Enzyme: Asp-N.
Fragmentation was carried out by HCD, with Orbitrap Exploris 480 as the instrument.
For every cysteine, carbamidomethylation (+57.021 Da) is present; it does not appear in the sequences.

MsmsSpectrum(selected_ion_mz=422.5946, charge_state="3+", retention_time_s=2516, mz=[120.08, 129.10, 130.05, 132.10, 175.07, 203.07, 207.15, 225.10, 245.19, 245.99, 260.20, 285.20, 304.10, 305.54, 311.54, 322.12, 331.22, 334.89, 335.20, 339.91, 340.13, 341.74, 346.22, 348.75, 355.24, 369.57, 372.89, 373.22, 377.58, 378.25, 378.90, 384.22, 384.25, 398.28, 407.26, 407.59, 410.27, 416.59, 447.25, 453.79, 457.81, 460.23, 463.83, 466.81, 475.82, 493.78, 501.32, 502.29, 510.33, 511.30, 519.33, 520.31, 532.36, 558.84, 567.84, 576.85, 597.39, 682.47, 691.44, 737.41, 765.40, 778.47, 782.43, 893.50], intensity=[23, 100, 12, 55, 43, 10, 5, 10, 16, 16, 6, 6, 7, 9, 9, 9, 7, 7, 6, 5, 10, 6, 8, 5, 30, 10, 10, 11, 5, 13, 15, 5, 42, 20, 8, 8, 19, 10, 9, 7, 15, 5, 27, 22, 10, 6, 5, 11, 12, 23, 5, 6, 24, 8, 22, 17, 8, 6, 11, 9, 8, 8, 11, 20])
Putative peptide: DSHVRGIKKLL - near certain
PTMs: none
Precursor mass error: +0.3 ppm
Bond coverage: 7 of 10
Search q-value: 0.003
Stretches of unproven order: V4-I7
Peak labels: [(132.10, "y1"), (175.07, "a2"), (384.25, "y10+++"), (355.24, "y9+++"), (463.83, "y8++"), (532.36, "y9++"), (511.30, "b9++"), (567.84, "b10++"), (893.50, "b8"), (245.19, "y2"), (502.29, "b9-H2O++"), (416.59, "precursor-H2O+++"), (340.13, "b3"), (203.07, "b2"), (322.12, "b3-H2O"), (737.41, "a7"), (447.25, "b8++"), (558.84, "b10-H2O++"), (765.40, "b7")]